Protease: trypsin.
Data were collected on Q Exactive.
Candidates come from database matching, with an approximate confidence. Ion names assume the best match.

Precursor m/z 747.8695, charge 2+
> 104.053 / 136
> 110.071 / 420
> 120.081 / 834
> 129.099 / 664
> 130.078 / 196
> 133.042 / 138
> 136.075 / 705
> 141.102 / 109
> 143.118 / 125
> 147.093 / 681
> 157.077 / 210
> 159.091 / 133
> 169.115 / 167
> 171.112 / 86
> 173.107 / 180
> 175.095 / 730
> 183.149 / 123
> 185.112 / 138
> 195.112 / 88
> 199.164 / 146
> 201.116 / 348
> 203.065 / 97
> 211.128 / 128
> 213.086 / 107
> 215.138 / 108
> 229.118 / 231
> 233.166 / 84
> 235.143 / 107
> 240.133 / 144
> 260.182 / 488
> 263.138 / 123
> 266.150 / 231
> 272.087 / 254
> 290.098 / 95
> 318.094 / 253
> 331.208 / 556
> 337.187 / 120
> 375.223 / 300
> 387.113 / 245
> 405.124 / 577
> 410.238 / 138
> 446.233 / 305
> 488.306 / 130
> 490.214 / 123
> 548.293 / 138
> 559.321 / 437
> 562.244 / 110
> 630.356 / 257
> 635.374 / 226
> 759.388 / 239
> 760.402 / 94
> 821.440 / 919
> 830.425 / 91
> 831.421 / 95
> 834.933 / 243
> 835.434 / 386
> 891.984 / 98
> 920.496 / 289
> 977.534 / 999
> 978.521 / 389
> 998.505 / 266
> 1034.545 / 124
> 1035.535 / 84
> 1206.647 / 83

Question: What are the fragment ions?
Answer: y3 375.22, y4 488.31, y5 635.37, y7 821.44, y9 977.53, b3 290.10, b4 405.12, b3-18 272.09, b4-18 387.11, int SDD 318.09, immonium F 120.08

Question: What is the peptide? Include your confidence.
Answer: SSDDLGVGEFLDLK - 99%